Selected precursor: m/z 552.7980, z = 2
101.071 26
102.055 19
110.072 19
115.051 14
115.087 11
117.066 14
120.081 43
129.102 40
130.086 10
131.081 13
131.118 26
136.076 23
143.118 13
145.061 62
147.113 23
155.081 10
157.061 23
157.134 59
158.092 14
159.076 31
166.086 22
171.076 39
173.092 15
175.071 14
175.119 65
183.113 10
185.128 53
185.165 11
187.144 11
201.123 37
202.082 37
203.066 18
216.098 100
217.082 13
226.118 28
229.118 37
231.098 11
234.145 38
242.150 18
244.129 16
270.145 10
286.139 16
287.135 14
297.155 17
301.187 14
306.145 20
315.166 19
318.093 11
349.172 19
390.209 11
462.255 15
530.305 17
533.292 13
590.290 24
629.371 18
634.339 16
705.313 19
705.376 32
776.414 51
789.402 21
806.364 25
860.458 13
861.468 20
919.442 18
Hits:
1) SGAIAATALDSK: 99%
Mods: none
Calculated mass: 1103.5823 Da
Bond coverage: 10 of 11
Observed mass: 1103.581 Da
Order not shown by the fragments: S1-G2
Annotated peaks:
117.066	a2
129.102	y1-18
130.086	y1-17
145.061	b2
147.113	y1
216.098	b3
226.118	internal-AAT-18
234.145	y2
242.150	internal-GAI
244.129	internal-AAT
315.166	internal-AATA
349.172	y3
462.255	y4
533.292	y5
634.339	y6
705.376	y7
776.414	y8

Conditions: Sample organism: Synechococcus elongatus PCC 7942 = FACHB-805. The sample: strain: PCC 7942; material: isolated thylakoid membranes; genotype: wild type; medium: BG11; treatment: growth light (40 µmol photons m-2 s-1); time: 14 days. The protein sample was treated with trypsin for digestion. The mass spectrometer was Q Exactive.